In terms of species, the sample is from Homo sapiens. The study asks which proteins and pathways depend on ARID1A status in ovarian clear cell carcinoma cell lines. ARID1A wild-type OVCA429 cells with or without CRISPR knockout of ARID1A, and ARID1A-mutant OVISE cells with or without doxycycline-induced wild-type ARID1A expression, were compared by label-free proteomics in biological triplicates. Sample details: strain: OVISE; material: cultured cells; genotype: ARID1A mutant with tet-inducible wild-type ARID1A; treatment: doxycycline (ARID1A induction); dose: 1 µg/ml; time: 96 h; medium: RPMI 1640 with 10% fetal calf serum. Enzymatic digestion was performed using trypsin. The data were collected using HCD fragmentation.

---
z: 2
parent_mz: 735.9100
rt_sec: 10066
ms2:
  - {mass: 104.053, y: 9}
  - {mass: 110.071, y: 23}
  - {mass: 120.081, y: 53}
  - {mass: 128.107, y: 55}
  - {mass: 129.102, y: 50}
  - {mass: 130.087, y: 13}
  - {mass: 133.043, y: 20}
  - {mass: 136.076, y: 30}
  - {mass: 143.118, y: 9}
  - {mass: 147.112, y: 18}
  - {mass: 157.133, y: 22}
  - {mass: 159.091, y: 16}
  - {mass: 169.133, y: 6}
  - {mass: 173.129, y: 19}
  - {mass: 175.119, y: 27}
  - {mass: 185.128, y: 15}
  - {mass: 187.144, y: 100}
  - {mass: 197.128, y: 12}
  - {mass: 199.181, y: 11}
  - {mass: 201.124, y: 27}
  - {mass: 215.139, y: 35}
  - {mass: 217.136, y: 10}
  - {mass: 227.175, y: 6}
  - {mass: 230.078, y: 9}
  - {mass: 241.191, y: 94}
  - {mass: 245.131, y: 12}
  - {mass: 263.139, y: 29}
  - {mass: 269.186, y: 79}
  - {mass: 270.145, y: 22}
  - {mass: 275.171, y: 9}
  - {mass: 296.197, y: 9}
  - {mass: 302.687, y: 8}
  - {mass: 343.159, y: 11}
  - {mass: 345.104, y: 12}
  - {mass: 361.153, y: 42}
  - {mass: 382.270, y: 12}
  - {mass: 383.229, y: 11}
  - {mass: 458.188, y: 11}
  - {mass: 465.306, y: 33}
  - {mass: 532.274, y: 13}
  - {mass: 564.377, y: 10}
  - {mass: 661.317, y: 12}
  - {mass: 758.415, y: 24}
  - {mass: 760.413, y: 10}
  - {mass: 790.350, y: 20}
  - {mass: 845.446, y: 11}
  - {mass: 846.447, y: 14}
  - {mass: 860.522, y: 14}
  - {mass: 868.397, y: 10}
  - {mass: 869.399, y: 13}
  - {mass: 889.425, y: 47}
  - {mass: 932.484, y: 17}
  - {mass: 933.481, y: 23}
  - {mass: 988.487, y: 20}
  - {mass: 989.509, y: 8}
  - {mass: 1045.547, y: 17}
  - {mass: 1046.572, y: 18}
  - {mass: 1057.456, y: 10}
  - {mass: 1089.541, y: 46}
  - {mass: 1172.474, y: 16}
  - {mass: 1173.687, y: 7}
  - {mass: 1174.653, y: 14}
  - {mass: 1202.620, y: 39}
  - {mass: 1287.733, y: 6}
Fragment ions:
mz,ion
147.112,y(1)
275.171,y(2)
532.274,y(4)
661.317,y(5)
790.350,y(6)
889.425,y(7)
988.487,y(8)
1089.541,y(9)
1202.620,y(10)
269.186,b(2)
382.270,b(3)
129.102,y(1)-H2O
130.087,y(1)-NH3
465.306,b(4)-H2O
564.377,b(5)-H2O
128.107,a(1)
241.191,a(2)
Sequences that fit:
  [Acetyl]-IIITVVEEQEQK, probability 99%
PTMs: acetylation on the N-terminus | Error: +5.2 ppm | Backbone bonds with an ion: 9 of 11 | Protein: Plectin (PLEC, Q15149) | Residues: 3095-3106 | Neutral mass: 1469.805 Da | Residues the ladder does not order: I1-I2, Q9-E10